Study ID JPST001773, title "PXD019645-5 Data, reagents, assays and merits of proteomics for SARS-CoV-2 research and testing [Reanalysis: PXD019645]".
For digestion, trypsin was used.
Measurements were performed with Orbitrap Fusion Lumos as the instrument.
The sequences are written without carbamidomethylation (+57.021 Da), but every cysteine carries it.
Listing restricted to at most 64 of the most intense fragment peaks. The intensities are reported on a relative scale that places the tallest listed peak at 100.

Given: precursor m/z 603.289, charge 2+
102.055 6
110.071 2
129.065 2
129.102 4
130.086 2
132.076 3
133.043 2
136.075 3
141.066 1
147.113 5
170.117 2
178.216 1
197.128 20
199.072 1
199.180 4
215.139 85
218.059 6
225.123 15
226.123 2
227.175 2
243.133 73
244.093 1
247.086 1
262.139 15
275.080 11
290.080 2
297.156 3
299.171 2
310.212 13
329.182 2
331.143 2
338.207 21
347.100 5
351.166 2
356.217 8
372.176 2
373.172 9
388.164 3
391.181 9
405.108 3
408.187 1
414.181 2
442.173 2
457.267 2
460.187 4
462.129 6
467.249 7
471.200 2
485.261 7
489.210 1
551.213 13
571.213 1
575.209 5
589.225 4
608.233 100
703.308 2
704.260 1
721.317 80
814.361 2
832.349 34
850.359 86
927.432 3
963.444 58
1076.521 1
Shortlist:
#1 ELIEIGCEDK - 99%
Mods: only the fixed ones
Calculated monoisotopic mass: 1204.5646 Da
Observed mass: 1204.563 Da
Order not fixed by the main ion series: none
Marked peaks:
608.233 → y5
850.359 → y7
215.139 → a2
721.317 → y6
243.133 → b2
963.444 → y8
832.349 → y7-H2O
338.207 → b3-H2O
225.123 → b2-H2O
262.139 → y2
551.213 → y4
391.181 → y3
373.172 → y3-H2O
356.217 → b3
467.249 → b4-H2O
485.261 → b4
462.129 → int. GCED
102.055 → a1
218.059 → int. GC
147.113 → y1
347.100 → int. GCE
129.102 → y1-H2O
199.180 → int. LI-CO
460.187 → int. EIGC
405.108 → int. CED
227.175 → int. LI
331.143 → int. IGC
703.308 → y6-H2O
130.086 → y1-NH3
290.080 → int. CE
457.267 → a4
133.043 → imm. C(cam)
1076.521 → y9